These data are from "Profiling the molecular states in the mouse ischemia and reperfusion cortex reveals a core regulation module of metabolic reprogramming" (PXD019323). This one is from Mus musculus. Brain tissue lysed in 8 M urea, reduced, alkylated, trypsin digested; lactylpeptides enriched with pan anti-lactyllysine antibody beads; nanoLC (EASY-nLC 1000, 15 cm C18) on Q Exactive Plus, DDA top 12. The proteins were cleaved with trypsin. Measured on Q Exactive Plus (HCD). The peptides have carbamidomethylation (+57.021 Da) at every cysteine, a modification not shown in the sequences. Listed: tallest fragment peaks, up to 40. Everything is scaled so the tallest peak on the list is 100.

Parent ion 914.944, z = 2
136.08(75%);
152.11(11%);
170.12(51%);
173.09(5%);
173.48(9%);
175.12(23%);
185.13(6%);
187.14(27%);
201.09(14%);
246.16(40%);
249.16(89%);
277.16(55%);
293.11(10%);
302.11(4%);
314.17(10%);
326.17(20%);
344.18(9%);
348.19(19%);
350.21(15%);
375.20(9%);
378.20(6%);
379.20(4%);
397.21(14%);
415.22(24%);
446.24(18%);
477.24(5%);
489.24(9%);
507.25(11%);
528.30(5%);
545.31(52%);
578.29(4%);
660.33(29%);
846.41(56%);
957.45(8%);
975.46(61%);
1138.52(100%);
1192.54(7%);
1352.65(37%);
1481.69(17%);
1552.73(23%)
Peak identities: 175.12 [y1], 246.16 [y2], 375.20 [y3], 446.24 [y4], 545.31 [y5], 660.33 [y6], 846.41 [y7], 975.46 [y8], 1138.52 [y9], 1352.65 [y10], 1481.69 [y11], 1552.73 [y12], 277.16 [b2], 348.19 [b3], 477.24 [b4], 957.45 [y8-H2O], 249.16 [a2], 173.09 [int AE-CO], 185.13 [int LA], 201.09 [int AE], 293.11 [int YE], 302.11 [int WD], 314.17 [int LAE], 326.17 [int EK[hydroxyisobutyryl]-H2O], 344.18 [int EK[hydroxyisobutyryl]], 350.21 [int K[hydroxyisobutyryl]Y-CO], 378.20 [int K[hydroxyisobutyryl]Y], 397.21 [int AEK[hydroxyisobutyryl]-H2O], 415.22 [int AEK[hydroxyisobutyryl]], 489.24 [int EK[hydroxyisobutyryl]Y-H2O], 507.25 [int EK[hydroxyisobutyryl]Y], 528.30 [int LAEK[hydroxyisobutyryl]], 578.29 [int AEK[hydroxyisobutyryl]Y], 136.08 [Imm-Y]
Likeliest peptide: YLAEK[hydroxyisobutyryl]YEWDVAEAR (highly likely, 90%)
PTMs: hydroxyisobutyrylation on K5
Monoisotopic mass: 1827.8679 Da
Intensity explained: 89%
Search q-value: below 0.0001
Source protein: Elongation factor 2 (Eef2, P58252)
Residues: 634-647
Protein's organism: Mus musculus
Neutral mass: 1827.873 Da